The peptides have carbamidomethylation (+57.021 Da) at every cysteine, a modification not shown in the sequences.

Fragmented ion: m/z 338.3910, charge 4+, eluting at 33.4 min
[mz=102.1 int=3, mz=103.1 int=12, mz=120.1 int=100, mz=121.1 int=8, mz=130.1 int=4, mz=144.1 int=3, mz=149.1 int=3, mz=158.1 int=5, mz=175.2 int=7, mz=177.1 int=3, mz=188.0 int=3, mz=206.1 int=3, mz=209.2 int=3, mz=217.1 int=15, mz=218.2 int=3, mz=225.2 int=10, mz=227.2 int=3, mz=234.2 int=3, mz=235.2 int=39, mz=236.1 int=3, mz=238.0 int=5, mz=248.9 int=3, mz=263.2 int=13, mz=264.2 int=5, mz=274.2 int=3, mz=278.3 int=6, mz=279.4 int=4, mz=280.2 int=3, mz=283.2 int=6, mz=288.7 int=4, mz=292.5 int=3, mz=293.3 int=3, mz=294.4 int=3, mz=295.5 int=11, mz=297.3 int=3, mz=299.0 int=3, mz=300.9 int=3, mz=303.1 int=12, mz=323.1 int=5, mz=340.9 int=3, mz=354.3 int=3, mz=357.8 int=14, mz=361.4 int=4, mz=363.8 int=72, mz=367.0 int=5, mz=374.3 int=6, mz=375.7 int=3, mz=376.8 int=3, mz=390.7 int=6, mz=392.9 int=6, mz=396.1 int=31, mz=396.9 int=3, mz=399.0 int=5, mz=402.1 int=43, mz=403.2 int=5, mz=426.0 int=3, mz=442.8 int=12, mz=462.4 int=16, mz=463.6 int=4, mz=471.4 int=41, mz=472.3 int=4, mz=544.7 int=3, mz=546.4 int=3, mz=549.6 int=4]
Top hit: FDFGHW[+31.9898]GHCR
Est. probability: 0.85
Alternative assignments: something unlisted (0.15)
Mods: dioxidation on W6
Formula: C60H75N19O16S
Mass error: -0.8 ppm
Backbone bonds with an ion: 6 of 9
Annotation: [(120.1, "Imm-F"), (175.2, "y1+"), (235.2, "a2+"), (263.2, "b2+"), (295.5, "y6+++"), (303.1, "b5++"), (363.8, "y8+++"), (402.1, "y9+++"), (442.8, "y6++"), (471.4, "y7++")]

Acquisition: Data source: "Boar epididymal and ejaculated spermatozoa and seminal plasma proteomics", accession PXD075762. Source organism: Sus scrofa domesticus. Recorded for this sample: strain: Pietrain; material: ejaculated spermatozoa; health: mature fertile; fraction: gel band 19; extract: SDS extraction, SDS-PAGE in-gel tryptic digest. For digestion, trypsin was used. Tandem mass spectra were obtained on LTQ Orbitrap Velos by means of CID fragmentation. Fragments were measured at unit resolution, so match them within 0.5 m/z.